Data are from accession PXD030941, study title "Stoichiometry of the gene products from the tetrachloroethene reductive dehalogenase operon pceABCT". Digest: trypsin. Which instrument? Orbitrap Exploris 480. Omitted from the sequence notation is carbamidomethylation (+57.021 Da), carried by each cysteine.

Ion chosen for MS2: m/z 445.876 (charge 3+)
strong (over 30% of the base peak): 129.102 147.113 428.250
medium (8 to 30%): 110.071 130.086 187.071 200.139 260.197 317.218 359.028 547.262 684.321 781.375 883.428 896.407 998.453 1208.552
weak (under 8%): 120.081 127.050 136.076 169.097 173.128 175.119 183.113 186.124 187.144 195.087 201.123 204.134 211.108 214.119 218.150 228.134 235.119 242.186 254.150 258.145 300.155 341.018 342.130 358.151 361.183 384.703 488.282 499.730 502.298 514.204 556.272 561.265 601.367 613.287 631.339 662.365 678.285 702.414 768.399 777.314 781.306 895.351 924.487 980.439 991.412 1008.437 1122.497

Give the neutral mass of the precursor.
Mass (neutral) 1334.606 Da, computed as (m/z − 1.00728) × 3.

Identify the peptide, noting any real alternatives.
VNPEDPHWADR
Estimated probability: 99%
Could also be: none in contention

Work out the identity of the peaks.
110.071 -> imm(H) | 175.119 -> y1 | 186.124 -> a2 | 214.119 -> b2 | 361.183 -> y3 | 547.262 -> y4 | 684.321 -> y5 | 781.375 -> y6 | 896.407 -> y7 | 1122.497 -> y9

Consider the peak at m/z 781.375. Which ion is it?
That peak, m/z 781.375, is y6: the last 6 residues (PHWADR), charge 1+.

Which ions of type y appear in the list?
y1, y3, y4, y5, y6, y7 and y9.